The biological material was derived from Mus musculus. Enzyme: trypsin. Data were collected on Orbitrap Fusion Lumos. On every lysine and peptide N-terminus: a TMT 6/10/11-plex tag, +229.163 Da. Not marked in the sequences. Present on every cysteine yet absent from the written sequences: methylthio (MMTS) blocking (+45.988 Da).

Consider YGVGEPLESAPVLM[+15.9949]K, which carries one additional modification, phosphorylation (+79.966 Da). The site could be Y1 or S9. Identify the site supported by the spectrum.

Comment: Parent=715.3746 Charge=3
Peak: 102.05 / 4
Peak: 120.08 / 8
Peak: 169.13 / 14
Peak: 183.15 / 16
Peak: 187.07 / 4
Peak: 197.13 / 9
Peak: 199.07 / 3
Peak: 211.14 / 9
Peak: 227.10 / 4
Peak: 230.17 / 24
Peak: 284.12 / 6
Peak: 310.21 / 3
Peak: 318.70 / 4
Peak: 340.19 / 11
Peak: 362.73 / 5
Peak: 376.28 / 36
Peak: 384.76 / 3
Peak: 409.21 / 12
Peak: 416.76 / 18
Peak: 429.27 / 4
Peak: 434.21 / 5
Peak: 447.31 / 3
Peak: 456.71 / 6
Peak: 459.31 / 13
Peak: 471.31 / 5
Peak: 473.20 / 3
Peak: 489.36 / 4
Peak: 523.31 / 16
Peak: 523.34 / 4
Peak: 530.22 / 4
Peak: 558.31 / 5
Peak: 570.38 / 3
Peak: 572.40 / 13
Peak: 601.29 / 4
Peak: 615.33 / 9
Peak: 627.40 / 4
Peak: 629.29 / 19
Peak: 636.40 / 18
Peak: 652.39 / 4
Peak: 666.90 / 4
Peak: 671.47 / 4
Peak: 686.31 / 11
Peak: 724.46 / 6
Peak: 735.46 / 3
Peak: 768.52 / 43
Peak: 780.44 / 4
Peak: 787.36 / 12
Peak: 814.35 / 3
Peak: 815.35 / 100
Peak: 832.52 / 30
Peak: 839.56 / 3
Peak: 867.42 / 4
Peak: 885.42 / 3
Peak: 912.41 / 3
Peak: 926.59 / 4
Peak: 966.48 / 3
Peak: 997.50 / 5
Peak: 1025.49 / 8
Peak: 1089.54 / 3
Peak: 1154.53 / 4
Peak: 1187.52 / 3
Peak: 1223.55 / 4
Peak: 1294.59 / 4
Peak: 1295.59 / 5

Take b(3) at 629.29, b(4) at 686.31 and b(5) at 815.35: this evidence fits Y1 and not S9. With the modification at Y1, the peptide reads Y[+79.9663]GVGEPLESAPVLM[+15.9949]K.

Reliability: very high, 99%
Peak labels: 815.35 b(5), 768.52 y(5)-CH4SO, 376.28 y(1), 832.52 y(5), 230.17 cleaved tag, 629.29 b(3), 416.76 y(5)²⁺, 636.40 y(3), 183.15 int PL-CO, 523.31 y(2), 169.13 int PV-CO, 572.40 y(3)-CH4SO, 459.31 y(2)-CH4SO, 787.36 a(5), 340.19 int EPL, 686.31 b(4), 211.14 int PL, 197.13 int PV, 1025.49 b(7), 284.12 int GEP, 1295.59 b(10)-H2O+i, 997.50 a(7), 187.07 int GE, 1154.53 b(8), 227.10 int EP, 601.29 a(3), 671.47 y(4)-CH4SO, 1294.59 b(10)-H2O, 1223.55 b(9)-H2O, 102.05 Imm-E, 926.59 y(7)-CH4SO, 530.22 b(2), 318.70 y(3)²⁺, 473.20 b(1), 912.41 b(6), 310.21 int PVL, 735.46 y(4), 839.56 y(6)-CH4SO, 384.76 y(5)-CH4SO²⁺